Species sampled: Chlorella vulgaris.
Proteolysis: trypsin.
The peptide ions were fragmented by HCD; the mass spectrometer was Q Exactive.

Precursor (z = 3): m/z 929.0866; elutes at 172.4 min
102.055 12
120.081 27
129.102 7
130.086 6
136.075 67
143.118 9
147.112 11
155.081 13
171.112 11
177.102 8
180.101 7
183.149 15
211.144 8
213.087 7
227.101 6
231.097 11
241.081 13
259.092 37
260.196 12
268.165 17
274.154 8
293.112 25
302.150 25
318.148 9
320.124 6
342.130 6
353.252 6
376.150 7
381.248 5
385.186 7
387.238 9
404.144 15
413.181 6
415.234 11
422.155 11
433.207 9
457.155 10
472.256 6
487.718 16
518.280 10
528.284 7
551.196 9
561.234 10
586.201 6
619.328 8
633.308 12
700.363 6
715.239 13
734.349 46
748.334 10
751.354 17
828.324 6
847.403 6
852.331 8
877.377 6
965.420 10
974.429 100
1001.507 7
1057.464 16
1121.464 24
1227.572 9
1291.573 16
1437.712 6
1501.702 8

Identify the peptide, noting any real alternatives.
- EEYEPGFLGFDPLGIM(ox)PEDDEELK, 99%

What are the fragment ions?
147.112 y1; 260.196 y2; 518.280 y4; 633.308 y5; 748.334 y6; 877.377 y7; 974.429 y8; 487.718 y8++; 1121.464 y9; 561.234 y9++; 1291.573 y11; 1501.702 y13; 751.354 y13++; 259.092 b2; 422.155 b3; 551.196 b4; 852.331 b7; 965.420 b8; 129.102 y1-H2O; 130.086 y1-NH3; 1057.464 y9-CH4SO; 1227.572 y11-CH4SO; 1437.712 y13-CH4SO; 241.081 b2-H2O; 404.144 b3-H2O; 102.055 a1; 231.097 a2; 143.118 internal LG-CO; 155.081 internal PG; 171.112 internal LG; 183.149 internal PL-CO; 211.144 internal PL; 213.087 internal DP; 227.101 internal EP; 268.165 internal PLG; 293.112 internal EY; 302.150 internal PGF; 318.148 internal GIM(ox); 320.124 internal GFD; 342.130 internal PED; 381.248 internal PLGI; 415.234 internal PGFL; 433.207 internal LGFD; 457.155 internal PEDD; 472.256 internal PGFLG; 528.284 internal PLGIM(ox); 586.201 internal PEDDE; 715.239 internal PEDDEE; 120.081 immonium F; 136.075 immonium Y